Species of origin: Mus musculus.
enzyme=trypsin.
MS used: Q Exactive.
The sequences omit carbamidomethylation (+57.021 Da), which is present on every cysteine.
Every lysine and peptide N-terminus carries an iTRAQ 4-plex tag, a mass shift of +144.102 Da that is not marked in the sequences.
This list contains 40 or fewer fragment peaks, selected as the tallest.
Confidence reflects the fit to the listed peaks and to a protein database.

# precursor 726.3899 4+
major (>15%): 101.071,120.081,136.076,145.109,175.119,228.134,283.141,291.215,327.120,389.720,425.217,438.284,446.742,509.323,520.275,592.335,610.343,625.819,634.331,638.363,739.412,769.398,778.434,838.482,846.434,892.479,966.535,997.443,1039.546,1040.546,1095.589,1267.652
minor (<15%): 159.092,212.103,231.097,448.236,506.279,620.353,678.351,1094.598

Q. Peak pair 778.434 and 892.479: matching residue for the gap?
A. Peak-to-peak difference 114.045; matches asparagine (N), residue mass 114.043.

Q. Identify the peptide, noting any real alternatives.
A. LHGGTPANFLDVGGGATVQQVTEAFK
Assignment confidence: confident

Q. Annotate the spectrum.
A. y_1+ 291.215 | y_2+ 438.284 | y_3+ 509.323 | y_4+ 638.363 | y_5+ 739.412 | y_6+ 838.482 | y_7+ 966.535 | y_8+ 1094.598 | b_5+ 610.343 | b_7+ 778.434 | b_7++ 389.720 | b_8+ 892.479 | b_8++ 446.742 | b_9+ 1039.546 | b_9++ 520.275 | b_11+ 1267.652 | b_11++ 634.331 | b_15++ 769.398 | y_4-H2O+ 620.353 | b_5-H2O+ 592.335 | b_11-NH3++ 625.819 | b_17-H2O++ 846.434 | VQ internal 228.134 | TE internal 231.097 | PAN internal 283.141 | imm Q 101.071 | imm F 120.081 | tag ion 145.109 | b_9+ isotope 1040.546

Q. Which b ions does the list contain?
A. b5, b7, b8, b9, b11 and b15.

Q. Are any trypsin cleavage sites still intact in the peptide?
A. None were missed.

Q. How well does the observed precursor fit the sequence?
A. Theory gives m/z 726.3880; the error is then +2.6 ppm.

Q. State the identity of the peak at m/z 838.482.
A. The signal at m/z 838.482 corresponds to y_6+, namely the last 6 residues (VTEAFK), charge 1+.